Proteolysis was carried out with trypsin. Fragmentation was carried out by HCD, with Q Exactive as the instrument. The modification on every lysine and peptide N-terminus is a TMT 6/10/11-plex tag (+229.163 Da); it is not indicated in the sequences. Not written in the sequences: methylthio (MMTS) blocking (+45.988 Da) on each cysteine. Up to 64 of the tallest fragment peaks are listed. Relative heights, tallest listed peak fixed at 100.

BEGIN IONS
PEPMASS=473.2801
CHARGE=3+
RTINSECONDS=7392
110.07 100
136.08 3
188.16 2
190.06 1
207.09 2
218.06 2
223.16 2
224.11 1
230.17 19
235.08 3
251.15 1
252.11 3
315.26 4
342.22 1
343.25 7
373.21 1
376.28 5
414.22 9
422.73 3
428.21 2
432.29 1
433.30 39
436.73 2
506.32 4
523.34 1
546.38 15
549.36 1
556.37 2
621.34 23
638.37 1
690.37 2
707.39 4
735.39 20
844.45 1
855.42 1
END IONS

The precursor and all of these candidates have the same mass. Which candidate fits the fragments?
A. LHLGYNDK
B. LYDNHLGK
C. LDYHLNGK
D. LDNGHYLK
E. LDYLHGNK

Best fit: B

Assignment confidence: confident
Ion assignments: imm. H = 110.07 | imm. Y = 136.08 | int(HL-28) = 223.16 | int(NH-28) = 224.11 | intact tag = 230.17 | int(HL) = 251.15 | int(NH) = 252.11 | a1 = 315.26 | y4^2 = 342.22 | b1 = 343.25 | y1 = 376.28 | b5-17^2 = 428.21 | y2 = 433.30 | b5^2 = 436.73 | b2 = 506.32 | y3 = 546.38 | b3 = 621.34 | a4 = 707.39 | b4 = 735.39 | b5-17 = 855.42